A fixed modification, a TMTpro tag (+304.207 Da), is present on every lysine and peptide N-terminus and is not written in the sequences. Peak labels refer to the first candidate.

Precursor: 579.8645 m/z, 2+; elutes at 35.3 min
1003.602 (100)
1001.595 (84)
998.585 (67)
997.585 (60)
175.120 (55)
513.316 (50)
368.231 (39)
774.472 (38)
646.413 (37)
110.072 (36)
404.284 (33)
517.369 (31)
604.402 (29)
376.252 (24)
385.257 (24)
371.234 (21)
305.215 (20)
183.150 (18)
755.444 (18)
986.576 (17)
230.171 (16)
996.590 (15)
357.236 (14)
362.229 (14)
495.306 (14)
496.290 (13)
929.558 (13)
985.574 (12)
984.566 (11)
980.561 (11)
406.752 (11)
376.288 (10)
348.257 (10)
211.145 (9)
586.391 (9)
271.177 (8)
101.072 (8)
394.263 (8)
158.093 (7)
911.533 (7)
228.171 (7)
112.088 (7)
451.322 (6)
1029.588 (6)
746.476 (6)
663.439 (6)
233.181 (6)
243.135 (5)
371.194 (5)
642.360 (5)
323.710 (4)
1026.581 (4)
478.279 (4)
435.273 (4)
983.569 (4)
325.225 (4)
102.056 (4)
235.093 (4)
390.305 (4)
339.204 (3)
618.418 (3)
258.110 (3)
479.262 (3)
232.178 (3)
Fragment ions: 175.12 = y1, 513.32 = y4, 368.23 = y3-NH3, 774.47 = b4, 646.41 = b3, 404.28 = b1, 517.37 = b2, 385.26 = y3, 305.22 = whole tag, 755.44 = y6, 495.31 = y4-H2O, 496.29 = y4-NH3, 376.29 = a1, 271.18 = y2-NH3, 101.07 = imm Q, 158.09 = y1-NH3, 112.09 = imm R-NH3, 746.48 = a4, 371.19 = int. IEQ, 642.36 = y5, 102.06 = imm E, 339.20 = int. QPI, 618.42 = a3
Best match: VIEQPIR
Estimated confidence: 99%
Mods: only the fixed ones
Chemical formula: C46[13C]7H92N12[15N]2O14
Calculated mass: 1157.7093 Da
Bonds covered: 5 of 6
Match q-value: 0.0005
Protein match: Symplekin (Sympk, Q80X82)
Protein positions: 826-832
Protein's organism: Mus musculus
Measured neutral mass: 1157.714 Da
Stretches of unproven order: P5-I6

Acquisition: organism=Mus musculus. Liver fractions run on short gels, in-gel trypsin digestion, TMT 18-plex labelling, pooled, basic pH reverse-phase offline fractionation, nano C18 acidic LC-MS/MS (90 min) in data-dependent HCD mode. Protease: trypsin. Instrument used: Orbitrap Exploris 480. Fragmentation used: HCD.